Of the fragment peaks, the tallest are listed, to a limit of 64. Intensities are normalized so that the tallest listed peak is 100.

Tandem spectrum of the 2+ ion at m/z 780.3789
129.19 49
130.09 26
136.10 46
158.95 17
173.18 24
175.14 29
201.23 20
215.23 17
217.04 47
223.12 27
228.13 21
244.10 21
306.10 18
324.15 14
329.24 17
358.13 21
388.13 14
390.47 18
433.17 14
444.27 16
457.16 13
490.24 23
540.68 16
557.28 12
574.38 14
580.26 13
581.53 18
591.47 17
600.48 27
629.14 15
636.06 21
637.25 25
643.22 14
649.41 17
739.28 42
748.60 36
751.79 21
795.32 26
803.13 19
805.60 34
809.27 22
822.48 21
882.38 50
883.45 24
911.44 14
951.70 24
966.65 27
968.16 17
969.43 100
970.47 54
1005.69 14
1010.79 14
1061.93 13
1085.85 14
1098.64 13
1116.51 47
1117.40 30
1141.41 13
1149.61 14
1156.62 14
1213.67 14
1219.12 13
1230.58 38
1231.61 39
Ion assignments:
175.14	y1 +R
306.10	y2 +M
490.24	y4 +AI
637.25	y5 +F
795.32	y7 +SA
882.38	y8 +S
969.43	y9 +S
1116.51	y10 +F
1230.58	y11 +N
217.04	b2 +TD
444.27	b4 +LN
1141.41	b11
883.45	y8 M+1
970.47	y9 M+1
1117.40	y10 M+1
Rank 1: TDLNFSSSAFAIMR, probability 0.99
Formula: C68H106N18O22S
Calculated monoisotopic mass: 1558.7450 Da
Precursor error: -1.1 ppm
Share of listed intensity explained: 35%
Source protein: Leucine rich repeat containing 47 L homeolog (lrrc47.L, Q7T0Y0)
Species: Xenopus laevis
Measured neutral mass: 1558.743 Da
Stretches of unproven order: T1-D2, S8-A9

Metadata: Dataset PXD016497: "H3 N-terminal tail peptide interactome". This one is from Xenopus laevis. Experimental condition: material: egg extract; extract: biotinylated H3.3 N-terminal tail peptide pull-down, streptavidin beads. The digest was prepared with trypsin. Acquired on Orbitrap Fusion with HCD. Expect fragment mass errors of up to 0.5 m/z.